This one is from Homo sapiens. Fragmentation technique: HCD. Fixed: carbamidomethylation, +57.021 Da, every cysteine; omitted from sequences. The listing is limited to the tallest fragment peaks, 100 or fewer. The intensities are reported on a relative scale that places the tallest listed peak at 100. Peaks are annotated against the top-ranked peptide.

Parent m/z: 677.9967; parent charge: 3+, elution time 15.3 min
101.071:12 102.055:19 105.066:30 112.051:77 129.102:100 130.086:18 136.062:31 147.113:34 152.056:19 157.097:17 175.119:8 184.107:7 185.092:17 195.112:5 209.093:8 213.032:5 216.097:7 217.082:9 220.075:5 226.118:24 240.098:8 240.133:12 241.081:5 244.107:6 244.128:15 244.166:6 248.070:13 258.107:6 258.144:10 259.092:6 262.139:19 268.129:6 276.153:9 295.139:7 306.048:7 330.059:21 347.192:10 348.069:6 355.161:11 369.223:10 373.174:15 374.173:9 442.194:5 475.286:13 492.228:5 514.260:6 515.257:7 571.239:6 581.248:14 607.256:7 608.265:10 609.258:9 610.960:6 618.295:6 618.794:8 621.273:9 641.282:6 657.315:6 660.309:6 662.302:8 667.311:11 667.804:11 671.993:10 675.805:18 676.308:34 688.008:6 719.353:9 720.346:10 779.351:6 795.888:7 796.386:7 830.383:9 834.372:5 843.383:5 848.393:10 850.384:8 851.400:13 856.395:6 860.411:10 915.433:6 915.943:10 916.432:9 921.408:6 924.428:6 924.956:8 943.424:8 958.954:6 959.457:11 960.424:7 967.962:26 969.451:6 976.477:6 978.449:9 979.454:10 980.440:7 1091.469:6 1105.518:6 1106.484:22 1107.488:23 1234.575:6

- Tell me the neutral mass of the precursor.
  By the relation M = (m/z − 1.00728) × 3, M is 2030.968 Da.

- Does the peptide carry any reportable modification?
  Modifications to report: none.

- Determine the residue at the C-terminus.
  Residue: lysine (K).

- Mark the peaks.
  147.113 y1+ | 276.153 y2+ | 347.192 y3+ | 475.286 y4+ | 719.353 y6+ | 848.393 y7+ | 976.477 y8+ | 1105.518 y9+ | 1234.575 y10+ | 795.888 y13++ | 860.411 y14++ | 967.962 y16++ | 185.092 b2+ | 442.194 b4+ | 571.239 b5+ | 657.315 b11++ | 779.351 b13++ | 843.383 b14++ | 943.424 b16++ | 129.102 y1-H2O+ | 130.086 y1-NH3+ | 258.144 y2-H2O+ | 830.383 y7-H2O+ | 959.457 y8-NH3+ | 851.400 y14-H2O++ | 915.433 y15-H2O++ | 915.943 y15-NH3++ | 958.954 y16-H2O++ | 295.139 b3-H2O+ | 157.097 a2+ | 671.993 p-H2O+++ | 101.071 Imm-Q | 102.055 Imm-E | 796.386 y13++ iso1

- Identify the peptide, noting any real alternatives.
  PSQEEKVEEKEEDKAEK [99%]

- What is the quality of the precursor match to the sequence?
  Against the calculated m/z of 677.9954, the error is +1.9 ppm.